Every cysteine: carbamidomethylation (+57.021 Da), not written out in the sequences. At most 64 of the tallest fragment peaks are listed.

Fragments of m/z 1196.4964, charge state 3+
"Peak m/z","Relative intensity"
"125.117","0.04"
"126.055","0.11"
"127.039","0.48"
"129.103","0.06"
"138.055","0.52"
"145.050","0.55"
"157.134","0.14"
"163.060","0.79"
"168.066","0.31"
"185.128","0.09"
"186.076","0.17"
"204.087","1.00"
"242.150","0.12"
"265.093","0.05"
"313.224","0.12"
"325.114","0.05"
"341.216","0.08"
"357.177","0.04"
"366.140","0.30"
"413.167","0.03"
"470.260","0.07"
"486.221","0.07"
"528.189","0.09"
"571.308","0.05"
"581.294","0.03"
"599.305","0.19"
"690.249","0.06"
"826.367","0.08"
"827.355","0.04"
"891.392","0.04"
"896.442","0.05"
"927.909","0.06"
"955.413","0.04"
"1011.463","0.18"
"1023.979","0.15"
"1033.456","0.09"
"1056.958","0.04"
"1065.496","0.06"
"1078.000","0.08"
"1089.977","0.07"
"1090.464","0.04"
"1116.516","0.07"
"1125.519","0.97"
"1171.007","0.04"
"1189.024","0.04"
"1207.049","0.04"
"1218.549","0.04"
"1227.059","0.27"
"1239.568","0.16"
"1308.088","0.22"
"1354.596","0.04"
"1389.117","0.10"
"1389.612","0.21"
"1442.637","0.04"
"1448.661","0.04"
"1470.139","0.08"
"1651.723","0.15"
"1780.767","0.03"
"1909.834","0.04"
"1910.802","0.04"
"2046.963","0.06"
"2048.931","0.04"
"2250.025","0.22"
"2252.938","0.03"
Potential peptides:
  AIGVEEPEADPTYYHNN[+1540.5285]K - very likely
Calculated mass: 3586.4616 Da; Cleavages seen: 7 of 17; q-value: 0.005; Residues whose order the peaks leave open: A1-I2, P7-A9, P11-K18
Assignments: y12 = 1448.661 | b2 = 185.128 | b3 = 242.150 | b4 = 341.216 | b5 = 470.260 | b6 = 599.305 | b9 = 896.442 | b10 = 1011.463 | y1-H2O = 129.103 | b6-H2O = 581.294 | a2 = 157.134 | a4 = 313.224 | a6 = 571.308 | ox HexNAc fragment = 138.055 | ox HexNAc-2H2O = 168.066 | ox HexNAc-H2O = 186.076 | ox HexNAc = 204.087 | ox HexHexNAc = 366.140 | ox Hex2HexNAc = 528.189 | Y0²⁺ = 1023.979 | Y1²⁺ = 1125.519 | Y2²⁺ = 1227.059 | Y3²⁺ = 1308.088 | Y4²⁺ = 1389.117 | Y5²⁺ = 1470.139 | Y0 = 2046.963 | Y1 = 2250.025 | int(PEAD) = 413.167 | Y4²⁺ isotope = 1389.612

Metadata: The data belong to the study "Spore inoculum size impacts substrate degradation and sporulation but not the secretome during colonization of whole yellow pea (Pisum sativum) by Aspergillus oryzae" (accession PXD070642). Organisms in this study: Lathyrus oleraceus and Aspergillus oryzae RIB40. The proteins had been digested by trypsin. The measurements were made on Orbitrap Exploris 480.